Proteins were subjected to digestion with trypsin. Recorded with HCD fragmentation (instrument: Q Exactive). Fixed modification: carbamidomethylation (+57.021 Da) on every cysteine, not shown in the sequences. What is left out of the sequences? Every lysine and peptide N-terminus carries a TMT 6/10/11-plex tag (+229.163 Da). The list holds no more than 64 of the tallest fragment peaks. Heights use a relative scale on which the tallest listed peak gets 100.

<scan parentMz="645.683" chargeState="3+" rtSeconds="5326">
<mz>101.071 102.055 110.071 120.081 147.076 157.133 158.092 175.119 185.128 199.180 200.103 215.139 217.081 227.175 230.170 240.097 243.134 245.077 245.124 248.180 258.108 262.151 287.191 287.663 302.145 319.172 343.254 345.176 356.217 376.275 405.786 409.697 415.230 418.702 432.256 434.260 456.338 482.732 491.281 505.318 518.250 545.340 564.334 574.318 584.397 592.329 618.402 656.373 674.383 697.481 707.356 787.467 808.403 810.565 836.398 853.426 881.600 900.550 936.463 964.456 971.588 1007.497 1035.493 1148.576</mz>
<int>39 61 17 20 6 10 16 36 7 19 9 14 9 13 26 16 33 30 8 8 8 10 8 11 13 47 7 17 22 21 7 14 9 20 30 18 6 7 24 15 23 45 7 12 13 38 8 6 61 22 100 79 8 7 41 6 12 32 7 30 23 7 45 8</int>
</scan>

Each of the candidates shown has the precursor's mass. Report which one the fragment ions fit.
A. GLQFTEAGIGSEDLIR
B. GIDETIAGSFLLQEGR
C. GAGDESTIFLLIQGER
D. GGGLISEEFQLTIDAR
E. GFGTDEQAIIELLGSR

E.

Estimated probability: 99%
Peak annotations:
101.07 imm Q
102.06 imm E
120.08 imm F
157.13 int AI-CO
158.09 y1-NH3
175.12 y1
185.13 int AI
199.18 int II-CO
200.10 int QA
215.14 int IE-CO
217.08 int TD
227.18 int II
230.17 cleaved tag
240.10 int EQ-H2O
243.13 int IE
245.08 int DE
245.12 y2-NH3
258.11 int EQ
262.15 y2
287.19 b1
302.15 y3-NH3
319.17 y3
356.22 int IIE
415.23 y4-NH3
432.26 y4
434.26 b2
491.28 b3
545.34 y5
564.33 a4
574.32 b4-H2O
592.33 b4
656.37 y6-H2O
674.38 y6
707.36 b5
787.47 y7
808.40 a6
836.40 b6
900.55 y8
936.46 a7
964.46 b7
971.59 y9
1007.50 a8
1035.49 b8
1148.58 b9